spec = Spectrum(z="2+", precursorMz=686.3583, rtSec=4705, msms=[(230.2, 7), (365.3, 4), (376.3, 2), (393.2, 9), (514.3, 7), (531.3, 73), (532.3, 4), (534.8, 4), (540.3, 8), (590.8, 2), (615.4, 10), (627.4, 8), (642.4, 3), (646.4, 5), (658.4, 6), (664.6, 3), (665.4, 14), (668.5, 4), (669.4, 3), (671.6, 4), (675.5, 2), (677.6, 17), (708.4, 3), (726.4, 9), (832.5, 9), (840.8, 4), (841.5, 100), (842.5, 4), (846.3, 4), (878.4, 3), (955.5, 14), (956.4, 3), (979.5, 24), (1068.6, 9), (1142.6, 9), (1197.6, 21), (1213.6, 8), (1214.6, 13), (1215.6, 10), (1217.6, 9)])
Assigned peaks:
531.3,y4
646.4,y5 +D
832.5,y7 +SV
979.5,y8 +F
393.2,b1 +[+229.1629]-Y
540.3,b2 +F
627.4,b3 +S
726.4,b4 +V
841.5,b5 +D
955.5,b6 +N
1068.6,b7 +L
1197.6,b8 +E
514.3,y4-NH3
708.4,b4-H2O
365.3,a1
677.6,p-H2O++
532.3,y4 iso1
842.5,b5 iso1
956.4,b6 iso1
Suggested sequence: [+229.1629]-YFSVDNLER
Assignment confidence: very strong
Mods: a TMT 6/10/11-plex tag on the N-terminus; Calculated monoisotopic mass: 1370.7033 Da; Precursor error: -0.9 ppm; Protein: La-related protein 1 (LARP1, Q6PKG0); Residues: 414-422; Protein's organism: Homo sapiens; Residues the ladder does not order: none

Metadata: This sample is of Homo sapiens origin. The sample: fraction: 2. The digesting enzyme was trypsin. Acquired on Orbitrap Fusion Lumos with CID. Expect fragment mass errors of up to 0.5 m/z.